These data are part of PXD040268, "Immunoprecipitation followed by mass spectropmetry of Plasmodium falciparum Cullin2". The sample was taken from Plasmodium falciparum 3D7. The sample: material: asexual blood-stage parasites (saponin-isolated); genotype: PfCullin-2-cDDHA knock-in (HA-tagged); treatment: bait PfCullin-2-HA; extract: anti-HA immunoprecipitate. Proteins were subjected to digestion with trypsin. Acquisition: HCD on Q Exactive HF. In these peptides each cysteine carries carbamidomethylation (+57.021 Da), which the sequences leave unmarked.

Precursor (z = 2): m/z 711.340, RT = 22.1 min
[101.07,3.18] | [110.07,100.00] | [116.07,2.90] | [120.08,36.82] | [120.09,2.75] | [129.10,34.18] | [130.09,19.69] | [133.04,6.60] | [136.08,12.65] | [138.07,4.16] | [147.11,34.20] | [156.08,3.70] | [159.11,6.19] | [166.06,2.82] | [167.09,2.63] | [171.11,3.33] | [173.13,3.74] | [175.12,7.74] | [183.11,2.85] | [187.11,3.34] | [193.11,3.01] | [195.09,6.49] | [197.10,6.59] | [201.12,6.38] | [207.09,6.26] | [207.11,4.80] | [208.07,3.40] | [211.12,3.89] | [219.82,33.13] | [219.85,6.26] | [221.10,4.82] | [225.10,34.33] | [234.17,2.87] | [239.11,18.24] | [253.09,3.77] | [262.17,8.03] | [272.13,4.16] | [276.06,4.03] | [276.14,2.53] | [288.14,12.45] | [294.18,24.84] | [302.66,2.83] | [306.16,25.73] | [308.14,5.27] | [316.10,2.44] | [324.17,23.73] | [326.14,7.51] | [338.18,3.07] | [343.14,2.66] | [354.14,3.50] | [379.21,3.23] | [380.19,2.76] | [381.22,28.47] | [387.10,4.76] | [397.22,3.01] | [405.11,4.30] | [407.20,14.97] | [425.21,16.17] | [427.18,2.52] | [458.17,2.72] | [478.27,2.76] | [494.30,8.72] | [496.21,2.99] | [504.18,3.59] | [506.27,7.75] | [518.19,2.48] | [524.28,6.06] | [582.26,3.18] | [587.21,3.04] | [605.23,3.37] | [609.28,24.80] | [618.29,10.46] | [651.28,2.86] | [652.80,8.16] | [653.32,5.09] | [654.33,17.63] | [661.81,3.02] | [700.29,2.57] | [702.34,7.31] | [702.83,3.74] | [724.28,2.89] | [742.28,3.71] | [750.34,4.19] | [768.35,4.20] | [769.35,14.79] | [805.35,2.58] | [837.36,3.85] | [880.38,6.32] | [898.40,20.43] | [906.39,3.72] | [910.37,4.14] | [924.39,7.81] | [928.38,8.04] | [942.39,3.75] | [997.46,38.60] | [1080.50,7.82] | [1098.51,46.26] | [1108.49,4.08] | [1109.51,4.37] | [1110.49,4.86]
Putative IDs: {"VSHTVEDCLSFK": 0.99}
Mods: only the fixed ones | Calculated monoisotopic mass: 1420.6657 Da | Source protein: Complement C3 (C3, Q2UVX4) | Taxon: Bos taurus | Neutral mass: 1420.665 Da | Order taken from the database: none
Annotation:
110.07,immonium H
1098.51,y_9
997.46,y_8
120.08,immonium F
225.10,int. SH
147.11,y_1
129.10,y_1-H2O
381.22,y_3
306.16,b_3-H2O
294.18,y_2
609.28,y_10-H2O 2+
324.17,b_3
898.40,y_7
130.09,y_1-NH3
239.11,int. HT
654.33,y_5
425.21,b_4
407.20,b_4-H2O
769.35,y_6
618.29,y_10 2+
494.30,y_4
652.80,y_11-H2O 2+
928.38,b_8
1080.50,y_9-H2O
506.27,b_5-H2O
326.14,int. SHT
702.34,parent-H2O 2+
133.04,immonium C(cam)
197.10,int. SH-CO
201.12,int. TV
880.38,y_7-H2O
207.09,int. SH-H2O
159.11,a_2
524.28,b_5
308.14,int. SHT-H2O
1110.49,b_10-H2O
221.10,int. HT-H2O
405.11,int. EDC
768.35,b_7
750.34,b_7-H2O
910.37,b_8-H2O
276.06,int. DC
211.12,int. HT-CO
173.13,int. TV-CO
702.83,parent-NH3 2+
504.18,int. VEDC
187.11,b_2
338.18,int. HTV
661.81,y_11 2+
397.22,a_4
183.11,int. TV-H2O
518.19,int. EDCL